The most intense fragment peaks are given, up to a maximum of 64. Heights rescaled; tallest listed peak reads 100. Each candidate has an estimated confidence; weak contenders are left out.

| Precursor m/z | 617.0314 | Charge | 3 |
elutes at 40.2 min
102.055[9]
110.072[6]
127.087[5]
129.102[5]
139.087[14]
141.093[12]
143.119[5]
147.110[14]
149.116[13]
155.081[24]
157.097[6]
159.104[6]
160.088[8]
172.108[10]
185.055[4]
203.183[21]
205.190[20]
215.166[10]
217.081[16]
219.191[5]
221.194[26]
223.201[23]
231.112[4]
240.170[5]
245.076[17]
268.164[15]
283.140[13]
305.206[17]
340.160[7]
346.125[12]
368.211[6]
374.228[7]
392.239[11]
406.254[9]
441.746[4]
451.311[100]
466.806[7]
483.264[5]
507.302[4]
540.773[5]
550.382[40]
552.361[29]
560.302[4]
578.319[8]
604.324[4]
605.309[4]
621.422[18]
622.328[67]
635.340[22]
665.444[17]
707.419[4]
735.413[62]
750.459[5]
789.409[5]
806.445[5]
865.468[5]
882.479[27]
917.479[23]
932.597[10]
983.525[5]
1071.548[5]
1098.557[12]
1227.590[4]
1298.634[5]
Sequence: [+304.2054]-SWGPGQPGLLTK[+304.2054]
Assignment confidence: very strong, 99%
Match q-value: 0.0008
Protein's organism: Penaeus vannamei
Measured neutral mass: 1848.072 Da
Stretches of unproven order: P4-G5, P7-G8
Fragment ions: 268.164 [int. PGL], 283.140 [int. PGQ], 340.160 [int. GPGQ], 392.239 [b1], 451.311 [y1], 466.806 [y6++], 552.361 [y2], 560.302 [b2-H2O], 578.319 [b2], 635.340 [b3], 665.444 [y3], 789.409 [b5], 917.479 [b6], 932.597 [y6], 1071.548 [b8]

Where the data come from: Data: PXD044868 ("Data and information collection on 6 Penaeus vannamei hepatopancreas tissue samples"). The sample analysed here came from Penaeus vannamei. The digest was prepared with trypsin. Which instrument? Q Exactive HF.